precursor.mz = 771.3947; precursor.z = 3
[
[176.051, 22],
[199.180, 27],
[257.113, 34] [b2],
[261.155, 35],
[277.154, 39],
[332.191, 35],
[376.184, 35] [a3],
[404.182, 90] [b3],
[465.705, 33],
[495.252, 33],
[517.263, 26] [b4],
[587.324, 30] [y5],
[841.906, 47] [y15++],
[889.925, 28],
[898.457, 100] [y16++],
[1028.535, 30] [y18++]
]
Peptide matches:
* (+27.99)-VEFLLNAHSSKDEVQNAVQR, 0.35

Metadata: The origin of the sample is Homo sapiens. The sample: strain: adipose tissue-derived mesenchymal stem cells (passage 4); material: small extracellular vesicles from culture supernatant; treatment: interferon gamma pre-conditioning; medium: serum-free advanced DMEM with GlutaMAX; time: 48 h conditioning; extract: ultracentrifugation-enriched small extracellular vesicles, tryptic digest. Cleaved with trypsin. For these measurements the instrument was Q Exactive HF.